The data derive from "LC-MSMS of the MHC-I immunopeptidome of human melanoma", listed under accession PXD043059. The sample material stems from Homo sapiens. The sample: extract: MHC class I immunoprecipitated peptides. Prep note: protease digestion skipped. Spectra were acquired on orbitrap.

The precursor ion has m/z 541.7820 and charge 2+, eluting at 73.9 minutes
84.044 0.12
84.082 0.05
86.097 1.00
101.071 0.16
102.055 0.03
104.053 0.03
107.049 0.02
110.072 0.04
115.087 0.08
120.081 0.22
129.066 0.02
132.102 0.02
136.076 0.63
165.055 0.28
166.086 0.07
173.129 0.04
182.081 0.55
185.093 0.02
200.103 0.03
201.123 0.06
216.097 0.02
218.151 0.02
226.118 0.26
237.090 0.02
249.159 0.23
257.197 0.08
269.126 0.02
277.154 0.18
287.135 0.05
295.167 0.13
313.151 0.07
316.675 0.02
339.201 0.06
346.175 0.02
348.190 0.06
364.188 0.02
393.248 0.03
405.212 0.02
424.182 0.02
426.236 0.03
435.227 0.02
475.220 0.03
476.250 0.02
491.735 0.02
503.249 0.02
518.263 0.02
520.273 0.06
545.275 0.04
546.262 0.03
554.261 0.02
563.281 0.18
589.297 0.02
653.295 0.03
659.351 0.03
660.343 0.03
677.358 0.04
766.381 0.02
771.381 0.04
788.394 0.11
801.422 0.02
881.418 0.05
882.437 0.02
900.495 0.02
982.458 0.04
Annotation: [(182.081, "y1"), (295.167, "y2"), (520.273, "y4"), (277.154, "b2"), (348.190, "b3"), (476.250, "b4"), (563.281, "b5"), (660.343, "b6"), (788.394, "b7"), (405.212, "y3-H2O"), (503.249, "y4-NH3"), (589.297, "y5-H2O"), (545.275, "b5-H2O"), (546.262, "b5-NH3"), (249.159, "a2"), (185.093, "internal SP"), (200.103, "internal AQ"), (216.097, "internal QS"), (226.118, "internal PQ"), (269.126, "internal AQS-H2O"), (287.135, "internal AQS"), (313.151, "internal QSP"), (339.201, "internal PQL"), (426.236, "internal SPQL"), (84.044, "immonium Q-NH3"), (86.097, "immonium L/I"), (101.071, "immonium Q"), (136.076, "immonium Y")]
Proposed sequence: YLAQSPQLY
Confidence: 99%
Could also be: none
Mods: none
Formula: C51H75N11O15
Calculated mass: 1081.5444 Da
Explained intensity: 72%
Backbone bonds with an ion: 7 of 8
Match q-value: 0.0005
Order not shown by the fragments: Y1-L2